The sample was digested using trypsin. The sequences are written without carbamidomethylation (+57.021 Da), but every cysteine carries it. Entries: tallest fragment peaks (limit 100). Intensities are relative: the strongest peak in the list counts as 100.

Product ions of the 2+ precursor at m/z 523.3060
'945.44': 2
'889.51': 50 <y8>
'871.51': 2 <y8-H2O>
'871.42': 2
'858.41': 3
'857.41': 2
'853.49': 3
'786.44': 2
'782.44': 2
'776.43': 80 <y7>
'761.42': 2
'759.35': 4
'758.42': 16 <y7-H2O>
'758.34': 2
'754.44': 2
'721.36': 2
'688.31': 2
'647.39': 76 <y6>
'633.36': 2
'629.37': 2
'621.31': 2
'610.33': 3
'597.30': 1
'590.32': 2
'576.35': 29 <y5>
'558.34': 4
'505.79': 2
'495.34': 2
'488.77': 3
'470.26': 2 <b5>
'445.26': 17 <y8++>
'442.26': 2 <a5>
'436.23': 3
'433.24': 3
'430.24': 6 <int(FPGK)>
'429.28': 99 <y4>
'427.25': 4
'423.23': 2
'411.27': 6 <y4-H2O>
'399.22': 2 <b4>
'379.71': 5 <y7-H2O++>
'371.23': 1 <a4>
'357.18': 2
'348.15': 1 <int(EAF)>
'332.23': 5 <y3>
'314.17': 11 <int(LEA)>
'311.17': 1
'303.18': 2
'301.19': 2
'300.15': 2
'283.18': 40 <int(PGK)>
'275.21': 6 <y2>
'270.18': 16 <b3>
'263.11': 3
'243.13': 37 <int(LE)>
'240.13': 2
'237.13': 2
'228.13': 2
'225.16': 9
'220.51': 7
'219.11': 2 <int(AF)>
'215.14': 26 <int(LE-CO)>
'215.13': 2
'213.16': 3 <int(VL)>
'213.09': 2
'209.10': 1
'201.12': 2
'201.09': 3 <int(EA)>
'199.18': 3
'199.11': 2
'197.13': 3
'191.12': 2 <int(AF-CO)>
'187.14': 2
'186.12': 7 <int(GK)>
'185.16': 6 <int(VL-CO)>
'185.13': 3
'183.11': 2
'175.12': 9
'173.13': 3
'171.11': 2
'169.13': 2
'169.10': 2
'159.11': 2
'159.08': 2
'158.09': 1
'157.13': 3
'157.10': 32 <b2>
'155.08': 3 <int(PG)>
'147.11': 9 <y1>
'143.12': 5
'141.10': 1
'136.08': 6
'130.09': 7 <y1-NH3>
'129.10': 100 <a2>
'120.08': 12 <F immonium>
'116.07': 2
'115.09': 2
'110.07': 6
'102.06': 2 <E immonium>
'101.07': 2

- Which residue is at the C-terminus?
  Lysine (K).

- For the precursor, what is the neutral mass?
  (m/z − 1.00728) × 2 = 1044.597 Da.

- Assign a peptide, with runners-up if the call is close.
  GVLEAFPGKK [0.99]